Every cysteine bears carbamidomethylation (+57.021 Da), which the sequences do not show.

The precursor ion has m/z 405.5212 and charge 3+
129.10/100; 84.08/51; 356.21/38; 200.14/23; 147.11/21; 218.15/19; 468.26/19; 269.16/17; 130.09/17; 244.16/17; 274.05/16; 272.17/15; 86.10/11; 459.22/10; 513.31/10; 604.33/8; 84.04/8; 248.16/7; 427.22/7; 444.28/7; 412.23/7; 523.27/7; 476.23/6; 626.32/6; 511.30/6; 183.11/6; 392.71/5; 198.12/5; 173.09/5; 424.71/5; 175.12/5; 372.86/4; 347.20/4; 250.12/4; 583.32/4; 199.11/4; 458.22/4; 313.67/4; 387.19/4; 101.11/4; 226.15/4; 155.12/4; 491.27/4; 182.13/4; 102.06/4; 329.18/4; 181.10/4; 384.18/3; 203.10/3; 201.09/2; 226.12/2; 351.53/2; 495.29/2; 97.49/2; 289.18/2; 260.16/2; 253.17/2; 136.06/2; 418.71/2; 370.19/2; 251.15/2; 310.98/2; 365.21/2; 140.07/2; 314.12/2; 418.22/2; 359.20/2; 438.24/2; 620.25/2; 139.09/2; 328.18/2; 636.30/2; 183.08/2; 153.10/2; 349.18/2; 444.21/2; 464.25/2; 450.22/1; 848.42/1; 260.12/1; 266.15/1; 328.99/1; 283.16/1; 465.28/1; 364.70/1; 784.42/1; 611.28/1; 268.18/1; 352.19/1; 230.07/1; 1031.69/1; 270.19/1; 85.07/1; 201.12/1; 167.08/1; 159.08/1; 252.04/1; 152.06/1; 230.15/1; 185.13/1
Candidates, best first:
  AKS(+79.97)PM(+15.99)KEEAK: almost certain
Calculated mass: 1213.5414 Da
Error: +0.3 ppm
Peak assignments:
m/z 147.11: y1
m/z 218.15: y2
m/z 476.23: y4
m/z 604.33: y5
m/z 848.42: y7
m/z 424.71: y7²⁺
m/z 200.14: b2
m/z 129.10: y1-H2O
m/z 130.09: y1-NH3
m/z 201.12: y2-NH3
m/z 329.18: y3-H2O
m/z 458.22: y4-H2O
m/z 784.42: y7-CH4SO
m/z 392.71: y7-CH4SO²⁺
m/z 459.22: y8-H3PO4²⁺
m/z 523.27: y9-H3PO4²⁺
m/z 182.13: b2-H2O
m/z 183.11: b2-NH3
m/z 269.16: b3-H3PO4
m/z 450.22: b8-H3PO4²⁺
m/z 372.86: parent-H3PO4³⁺
m/z 384.18: parent-CH4SO³⁺
m/z 387.19: int KEE
m/z 84.04: Imm-E-H2O
m/z 84.08: Imm-K-NH3
m/z 101.11: Imm-K
m/z 102.06: Imm-E

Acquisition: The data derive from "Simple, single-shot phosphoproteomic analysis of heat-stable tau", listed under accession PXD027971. Species in the dataset: Macaca mulatta and Rattus norvegicus. The sample: material: dorsolateral prefrontal cortex; time: 15.5 years of age; age group: young; extract: heat-stable fraction, TiO2 phosphopeptide enrichment. Protease used: trypsin. Note that the instrument was Q Exactive.